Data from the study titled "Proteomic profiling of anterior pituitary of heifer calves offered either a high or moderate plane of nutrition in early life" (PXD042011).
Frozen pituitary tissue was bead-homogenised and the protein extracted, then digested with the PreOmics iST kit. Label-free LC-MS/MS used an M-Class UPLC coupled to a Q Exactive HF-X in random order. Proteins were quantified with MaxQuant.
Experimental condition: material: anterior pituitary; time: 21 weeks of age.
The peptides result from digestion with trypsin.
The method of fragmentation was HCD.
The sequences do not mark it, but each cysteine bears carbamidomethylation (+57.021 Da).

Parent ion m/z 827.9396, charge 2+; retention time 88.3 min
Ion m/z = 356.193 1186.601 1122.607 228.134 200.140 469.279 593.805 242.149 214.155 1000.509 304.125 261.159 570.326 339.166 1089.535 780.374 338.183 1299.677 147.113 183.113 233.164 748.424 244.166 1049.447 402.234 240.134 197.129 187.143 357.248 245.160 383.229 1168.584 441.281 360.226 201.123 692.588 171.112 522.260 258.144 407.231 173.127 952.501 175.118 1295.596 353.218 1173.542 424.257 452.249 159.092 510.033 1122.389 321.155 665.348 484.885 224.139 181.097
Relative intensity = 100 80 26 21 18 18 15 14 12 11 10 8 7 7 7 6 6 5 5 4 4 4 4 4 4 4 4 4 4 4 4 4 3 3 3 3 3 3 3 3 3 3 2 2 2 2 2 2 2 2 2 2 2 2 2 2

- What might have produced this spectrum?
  {"NLQIPPEDLIDM(ox)LK": "99%"}

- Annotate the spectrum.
  y1: 147.11
y3: 407.23
y4: 522.26
y6: 748.42
y10: 1186.60
y10++: 593.81
y11: 1299.68
b2: 228.13
b3: 356.19
b4: 469.28
y10-CH4SO: 1122.61
y10-H2O: 1168.58
b3-H2O: 338.18
b3-NH3: 339.17
b4-NH3: 452.25
a2: 200.14
a4: 441.28
LQ-CO internal: 214.16
LQ internal: 242.15
PPEDLI internal: 665.35

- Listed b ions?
  b2, b3 and b4.

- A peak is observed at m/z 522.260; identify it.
  You are looking at y4 at m/z 522.260, which corresponds to the last 4 residues (DMLK), charge 1+.